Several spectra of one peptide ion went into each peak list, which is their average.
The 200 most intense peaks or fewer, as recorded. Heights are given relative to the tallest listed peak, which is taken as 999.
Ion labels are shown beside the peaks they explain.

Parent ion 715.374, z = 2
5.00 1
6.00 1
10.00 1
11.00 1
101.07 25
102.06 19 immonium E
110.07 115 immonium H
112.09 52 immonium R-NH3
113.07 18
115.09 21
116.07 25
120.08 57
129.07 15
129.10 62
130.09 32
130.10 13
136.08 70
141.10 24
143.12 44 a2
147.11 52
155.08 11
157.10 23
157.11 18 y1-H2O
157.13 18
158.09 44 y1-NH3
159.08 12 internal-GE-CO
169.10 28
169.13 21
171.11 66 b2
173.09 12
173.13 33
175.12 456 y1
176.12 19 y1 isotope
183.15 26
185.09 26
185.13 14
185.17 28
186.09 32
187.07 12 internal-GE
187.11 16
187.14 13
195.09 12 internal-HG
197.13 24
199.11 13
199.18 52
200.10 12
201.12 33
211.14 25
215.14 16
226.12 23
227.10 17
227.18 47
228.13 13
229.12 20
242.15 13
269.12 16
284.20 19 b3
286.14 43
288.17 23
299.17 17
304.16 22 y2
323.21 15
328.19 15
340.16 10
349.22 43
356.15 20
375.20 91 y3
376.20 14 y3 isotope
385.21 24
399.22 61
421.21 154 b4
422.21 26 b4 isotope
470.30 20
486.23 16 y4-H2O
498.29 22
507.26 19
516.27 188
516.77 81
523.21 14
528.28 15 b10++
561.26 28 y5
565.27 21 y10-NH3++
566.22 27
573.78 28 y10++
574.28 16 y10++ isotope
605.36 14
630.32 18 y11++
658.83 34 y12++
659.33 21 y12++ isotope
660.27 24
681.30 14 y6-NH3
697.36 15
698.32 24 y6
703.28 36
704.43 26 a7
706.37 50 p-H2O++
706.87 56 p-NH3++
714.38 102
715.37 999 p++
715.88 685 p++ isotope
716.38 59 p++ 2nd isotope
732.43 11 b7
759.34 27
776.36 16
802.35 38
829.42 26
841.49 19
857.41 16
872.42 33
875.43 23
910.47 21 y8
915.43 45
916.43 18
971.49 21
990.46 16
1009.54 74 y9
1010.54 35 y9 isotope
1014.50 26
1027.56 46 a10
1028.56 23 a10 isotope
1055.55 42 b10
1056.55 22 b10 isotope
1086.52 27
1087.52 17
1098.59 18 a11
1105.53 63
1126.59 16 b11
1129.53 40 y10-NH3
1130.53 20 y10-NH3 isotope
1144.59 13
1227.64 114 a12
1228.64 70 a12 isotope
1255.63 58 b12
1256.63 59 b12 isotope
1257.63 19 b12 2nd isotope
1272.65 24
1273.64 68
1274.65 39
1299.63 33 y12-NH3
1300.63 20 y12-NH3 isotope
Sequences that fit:
1. LGLDVLVHGEAER with a sodium ion in place of a proton (+21.982 Da) (unlocalised) (99%)
Protein: 5-methyltetrahydropteroyltriglutamate--homocysteine methyltransferase (metE, P25665) | Position in protein: 475-487 | Organism: Escherichia coli

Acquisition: The sample was prepared from Escherichia coli. MS2 fragmentation method: HCD.